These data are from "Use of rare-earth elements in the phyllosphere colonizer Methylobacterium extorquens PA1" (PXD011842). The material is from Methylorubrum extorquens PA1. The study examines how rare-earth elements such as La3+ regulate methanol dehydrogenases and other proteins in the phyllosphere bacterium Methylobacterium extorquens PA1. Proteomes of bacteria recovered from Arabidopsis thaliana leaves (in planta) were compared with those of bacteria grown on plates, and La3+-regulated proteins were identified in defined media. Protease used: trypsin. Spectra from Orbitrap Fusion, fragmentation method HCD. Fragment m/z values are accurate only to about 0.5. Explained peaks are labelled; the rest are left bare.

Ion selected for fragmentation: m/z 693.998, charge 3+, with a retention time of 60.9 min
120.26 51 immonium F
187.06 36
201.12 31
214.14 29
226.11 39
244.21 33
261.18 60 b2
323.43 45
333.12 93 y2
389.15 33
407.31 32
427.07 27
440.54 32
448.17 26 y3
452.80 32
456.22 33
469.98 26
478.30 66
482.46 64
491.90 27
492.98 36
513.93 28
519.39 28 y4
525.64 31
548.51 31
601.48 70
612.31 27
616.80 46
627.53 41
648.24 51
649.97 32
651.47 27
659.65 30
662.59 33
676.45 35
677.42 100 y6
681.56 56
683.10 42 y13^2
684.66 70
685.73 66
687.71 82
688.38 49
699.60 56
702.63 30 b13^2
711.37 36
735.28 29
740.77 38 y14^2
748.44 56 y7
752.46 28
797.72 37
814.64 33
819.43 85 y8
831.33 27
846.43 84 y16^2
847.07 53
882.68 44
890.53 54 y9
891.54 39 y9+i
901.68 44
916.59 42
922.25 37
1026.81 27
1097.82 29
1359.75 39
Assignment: YPQPDDKAFQAAAASADWK
Confidence: 0.99
Theoretical neutral mass: 2078.9698 Da
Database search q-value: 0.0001
Precursor neutral mass: 2078.972 Da
Order not shown by the fragments: Y1-P2, P4-D5, K7-Q10, A14-S15, W18-K19